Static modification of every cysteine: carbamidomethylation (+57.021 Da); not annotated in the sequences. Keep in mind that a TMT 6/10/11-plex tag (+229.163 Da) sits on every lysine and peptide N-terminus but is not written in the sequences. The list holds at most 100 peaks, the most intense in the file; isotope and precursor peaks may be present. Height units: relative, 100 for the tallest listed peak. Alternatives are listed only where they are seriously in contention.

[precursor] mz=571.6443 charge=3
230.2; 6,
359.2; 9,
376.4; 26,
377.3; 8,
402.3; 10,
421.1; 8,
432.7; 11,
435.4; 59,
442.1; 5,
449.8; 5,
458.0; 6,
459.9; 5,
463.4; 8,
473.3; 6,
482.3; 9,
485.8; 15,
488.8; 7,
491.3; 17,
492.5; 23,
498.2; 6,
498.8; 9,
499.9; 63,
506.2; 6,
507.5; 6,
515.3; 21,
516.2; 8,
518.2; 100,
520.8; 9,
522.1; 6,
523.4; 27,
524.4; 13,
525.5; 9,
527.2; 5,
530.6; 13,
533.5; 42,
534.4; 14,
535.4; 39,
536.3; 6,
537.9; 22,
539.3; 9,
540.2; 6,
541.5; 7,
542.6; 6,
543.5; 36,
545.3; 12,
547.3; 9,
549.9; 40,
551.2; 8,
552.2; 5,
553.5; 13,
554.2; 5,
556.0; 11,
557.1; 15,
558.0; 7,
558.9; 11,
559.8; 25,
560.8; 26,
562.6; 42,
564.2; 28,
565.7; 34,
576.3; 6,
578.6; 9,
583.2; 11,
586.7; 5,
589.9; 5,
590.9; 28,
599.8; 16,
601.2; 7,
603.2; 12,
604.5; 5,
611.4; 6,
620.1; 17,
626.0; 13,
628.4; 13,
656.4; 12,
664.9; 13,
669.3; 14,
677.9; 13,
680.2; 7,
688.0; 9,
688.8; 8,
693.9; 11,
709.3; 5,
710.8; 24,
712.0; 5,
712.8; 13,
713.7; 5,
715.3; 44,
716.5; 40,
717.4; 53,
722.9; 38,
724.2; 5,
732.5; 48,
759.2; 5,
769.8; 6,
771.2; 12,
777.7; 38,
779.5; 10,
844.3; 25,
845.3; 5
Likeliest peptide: EPFEHESLLLNR
P(correct): 0.99
Modified residues: only the fixed ones
Calculated mass: 1711.9096 Da
Backbone bonds with an ion: 8 of 11
Protein match: Helicase ARIP4 (RAD54L2, Q9Y4B4)
Position in protein: 944-955
Species: Homo sapiens
Residues whose order the peaks leave open: P2-F3, E4-H5, N11-R12
Assignments: 359.2 (b1+), 402.3 (y3+), 435.4 (b5++), 499.9 (b6++), 515.3 (y4+), 516.2 (y4+ 13C), 543.5 (b7++), 556.0 (y9++), 565.7 (precursor-H2O+++), 599.8 (b8++), 603.2 (b3+), 611.4 (y5-NH3+), 628.4 (y5+), 656.4 (b9++), 677.9 (y11++), 712.8 (b10++), 715.3 (y6+), 844.3 (y7+), 845.3 (y7+ 13C)

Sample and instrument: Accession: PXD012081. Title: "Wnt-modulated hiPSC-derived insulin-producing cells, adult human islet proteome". Sampled organism(s): Homo sapiens. The enzyme used for digestion was trypsin. These are CID spectra acquired on Orbitrap Fusion. The fragment scans are low resolution (about ±0.5 m/z).